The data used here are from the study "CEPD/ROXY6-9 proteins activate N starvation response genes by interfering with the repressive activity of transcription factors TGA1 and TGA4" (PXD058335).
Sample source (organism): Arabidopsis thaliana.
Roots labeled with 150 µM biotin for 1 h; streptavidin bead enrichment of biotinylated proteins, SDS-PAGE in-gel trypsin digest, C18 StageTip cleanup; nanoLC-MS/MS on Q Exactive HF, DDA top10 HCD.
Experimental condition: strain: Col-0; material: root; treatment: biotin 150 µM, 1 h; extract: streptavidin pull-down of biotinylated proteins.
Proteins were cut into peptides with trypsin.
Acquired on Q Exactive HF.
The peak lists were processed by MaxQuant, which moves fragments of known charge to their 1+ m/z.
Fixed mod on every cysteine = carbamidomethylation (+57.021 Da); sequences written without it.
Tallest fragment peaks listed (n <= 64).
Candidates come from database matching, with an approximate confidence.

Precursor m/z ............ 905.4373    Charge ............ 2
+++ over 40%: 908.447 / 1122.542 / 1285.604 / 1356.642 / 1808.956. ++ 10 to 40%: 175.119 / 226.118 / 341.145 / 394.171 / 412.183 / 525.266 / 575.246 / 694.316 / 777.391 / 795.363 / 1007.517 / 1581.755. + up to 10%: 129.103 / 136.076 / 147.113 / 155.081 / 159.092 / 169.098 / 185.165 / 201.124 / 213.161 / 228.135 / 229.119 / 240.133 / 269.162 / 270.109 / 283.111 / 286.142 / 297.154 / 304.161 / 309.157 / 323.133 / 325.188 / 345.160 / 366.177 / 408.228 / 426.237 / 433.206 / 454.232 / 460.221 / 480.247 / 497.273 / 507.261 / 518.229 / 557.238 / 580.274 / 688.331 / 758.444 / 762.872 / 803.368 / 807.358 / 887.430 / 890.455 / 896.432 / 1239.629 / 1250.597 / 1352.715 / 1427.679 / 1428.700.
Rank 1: IDGPAAYDVLTNFEER
Match confidence: 99%
Mods: none; Chemical formula: C80H120N20O28; Monoisotopic mass: 1808.8581 Da; Mass error: +1.1 ppm; Matched intensity: 65%; Order not shown by the fragments: I1-D2
Fragment matches:
m/z 136.08: immonium Y
m/z 155.08: int GP
m/z 169.10: int PA
m/z 175.12: y1+
m/z 185.17: int VL-CO
m/z 201.12: a2+
m/z 213.16: int VL
m/z 226.12: int GPA
m/z 229.12: b2+
m/z 240.13: int PAA
m/z 270.11: int DGP
m/z 286.14: b3+
m/z 297.15: int GPAA
m/z 304.16: y2+
m/z 341.15: int DGPA
m/z 426.24: a5+
m/z 433.21: y3+
m/z 454.23: b5+
m/z 497.27: a6+
m/z 507.26: b6-H2O+
m/z 525.27: b6+
m/z 580.27: y4+
m/z 688.33: b7+
m/z 694.32: y5+
m/z 762.87: y13++
m/z 795.36: y6+
m/z 896.43: precursor-H2O++
m/z 908.45: y7+
m/z 1007.52: y8+
m/z 1122.54: y9+
m/z 1285.60: y10+
m/z 1356.64: y11+
m/z 1427.68: y12+
m/z 1581.76: y14+